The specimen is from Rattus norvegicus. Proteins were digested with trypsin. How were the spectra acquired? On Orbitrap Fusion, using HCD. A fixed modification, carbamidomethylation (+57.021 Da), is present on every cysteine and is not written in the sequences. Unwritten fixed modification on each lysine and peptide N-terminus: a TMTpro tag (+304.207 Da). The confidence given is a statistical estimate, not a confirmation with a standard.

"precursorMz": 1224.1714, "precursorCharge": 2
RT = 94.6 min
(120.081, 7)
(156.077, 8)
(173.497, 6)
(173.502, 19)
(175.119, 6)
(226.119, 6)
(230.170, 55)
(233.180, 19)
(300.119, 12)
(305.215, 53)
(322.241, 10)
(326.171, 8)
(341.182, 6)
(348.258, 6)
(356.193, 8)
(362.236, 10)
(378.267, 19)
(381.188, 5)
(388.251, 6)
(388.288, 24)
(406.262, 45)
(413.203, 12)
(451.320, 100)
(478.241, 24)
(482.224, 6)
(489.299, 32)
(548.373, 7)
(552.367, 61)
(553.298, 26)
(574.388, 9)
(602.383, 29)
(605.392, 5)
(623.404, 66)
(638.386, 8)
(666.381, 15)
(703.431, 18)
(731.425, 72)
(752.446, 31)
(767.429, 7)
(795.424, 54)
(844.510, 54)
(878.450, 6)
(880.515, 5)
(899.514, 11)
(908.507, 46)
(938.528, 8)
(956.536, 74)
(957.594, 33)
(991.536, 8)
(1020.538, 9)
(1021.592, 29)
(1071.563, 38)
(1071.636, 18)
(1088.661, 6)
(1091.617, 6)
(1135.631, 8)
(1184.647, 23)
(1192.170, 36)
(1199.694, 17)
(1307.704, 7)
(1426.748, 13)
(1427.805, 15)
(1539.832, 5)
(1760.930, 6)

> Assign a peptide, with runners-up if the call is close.
TM[Oxidation]LELLNQLDGFEATK (firm, 99%)

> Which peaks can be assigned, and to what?
imm F (120.081), tag ion (305.215), int LNQ (356.193), a1+ (378.267), b1+ (406.262), y1+ (451.320), b2-CH4SO+ (489.299), y2+ (552.367), b2+ (553.298), b3-CH4SO+ (602.383), y3-H2O+ (605.392), y3+ (623.404), a3+ (638.386), b3+ (666.381), b4-CH4SO+ (731.425), y4+ (752.446), a4+ (767.429), b4+ (795.424), b5-CH4SO+ (844.510), a5+ (880.515), y5+ (899.514), b5+ (908.507), y6-H2O+ (938.528), y6+ (956.536), b6-CH4SO+ (957.594), b6+ (1021.592), y7+ (1071.563), b7-CH4SO+ (1071.636), b7+ (1135.631), y8+ (1184.647), precursor-CH4SO++ (1192.170), b8-CH4SO+ (1199.694), y10+ (1426.748), b10-CH4SO+ (1427.805), y11+ (1539.832), b13-CH4SO+ (1760.930)

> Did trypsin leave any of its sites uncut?
The peptide contains none.

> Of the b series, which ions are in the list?
b1, b2, b3, b4, b5, b6 and b7.

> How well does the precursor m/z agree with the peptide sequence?
Calculation gives m/z 1224.1710, hence an error of +0.3 ppm.

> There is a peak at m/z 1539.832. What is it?
The signal at m/z 1539.832 corresponds to y11+, namely the last 11 residues (LNQLDGFEATK), charge 1+.